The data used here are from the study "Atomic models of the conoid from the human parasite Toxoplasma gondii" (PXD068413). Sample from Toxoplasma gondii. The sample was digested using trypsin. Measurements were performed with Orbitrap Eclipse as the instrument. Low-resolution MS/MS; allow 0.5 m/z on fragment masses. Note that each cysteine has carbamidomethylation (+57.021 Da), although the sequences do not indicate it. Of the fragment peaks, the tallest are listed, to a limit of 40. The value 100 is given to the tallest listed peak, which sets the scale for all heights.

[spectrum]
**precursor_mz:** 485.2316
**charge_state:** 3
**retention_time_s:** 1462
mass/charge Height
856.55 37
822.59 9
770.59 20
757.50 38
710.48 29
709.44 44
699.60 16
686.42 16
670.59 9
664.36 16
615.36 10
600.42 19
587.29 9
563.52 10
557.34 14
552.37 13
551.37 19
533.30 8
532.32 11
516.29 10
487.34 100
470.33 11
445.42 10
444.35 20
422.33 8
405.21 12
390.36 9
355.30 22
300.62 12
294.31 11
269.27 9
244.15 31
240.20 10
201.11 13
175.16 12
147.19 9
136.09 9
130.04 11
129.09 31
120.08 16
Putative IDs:
- EKGSDTGDLEQFK [99%]
Modifications: none
Chemical formula: C61H96N16O25
Monoisotopic mass: 1452.6733 Da
Precursor error: -0.2 ppm
Share of listed intensity explained: 20%
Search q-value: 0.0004
Source protein: Calmodulin (CAM2, S8F4K2)
Position in protein: 47-59
Precursor neutral mass: 1452.673 Da
Peak labels: 147.19 is y(1) +K | 294.31 is y(2) +F | 422.33 is y(3) +Q | 551.37 is y(4) +E | 664.36 is y(5) +L | 390.36 is y(6)++ +D | 129.09 is y(1)-H2O | 405.21 is y(3)-NH3 | 240.20 is b(2)-H2O | 120.08 is imm. F